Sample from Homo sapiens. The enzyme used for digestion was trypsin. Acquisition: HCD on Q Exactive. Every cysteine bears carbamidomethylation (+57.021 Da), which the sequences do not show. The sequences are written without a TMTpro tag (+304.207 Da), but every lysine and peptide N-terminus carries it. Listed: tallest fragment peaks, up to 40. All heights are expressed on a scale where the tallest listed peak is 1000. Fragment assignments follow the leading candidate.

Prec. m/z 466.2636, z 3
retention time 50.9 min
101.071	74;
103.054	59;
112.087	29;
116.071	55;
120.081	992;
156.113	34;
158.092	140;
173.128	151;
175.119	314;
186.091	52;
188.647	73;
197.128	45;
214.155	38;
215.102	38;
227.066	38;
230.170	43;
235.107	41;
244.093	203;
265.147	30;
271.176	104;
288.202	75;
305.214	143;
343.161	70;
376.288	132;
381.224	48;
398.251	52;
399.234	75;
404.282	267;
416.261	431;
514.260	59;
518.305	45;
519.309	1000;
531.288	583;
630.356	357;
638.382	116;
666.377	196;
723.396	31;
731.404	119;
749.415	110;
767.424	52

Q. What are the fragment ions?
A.
175.119: y1
288.202: y2
416.261: y3
531.288: y4
630.356: y5
731.404: y6
404.282: b1
519.309: b2
666.377: b3
767.424: b4
158.092: y1-NH3
271.176: y2-NH3
398.251: y3-H2O
399.234: y3-NH3
514.260: y4-NH3
749.415: b4-H2O
376.288: a1
638.382: a3
215.102: VD internal
244.093: DQ internal
343.161: VDQ internal
101.071: Q immonium
112.087: R-NH3 immonium
120.081: F immonium
305.214: cleaved tag

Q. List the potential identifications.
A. VN(deam)FTVDQIR
Match confidence: 99%

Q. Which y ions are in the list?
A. y1, y2, y3, y4, y5 and y6.

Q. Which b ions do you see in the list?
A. b1, b2, b3 and b4.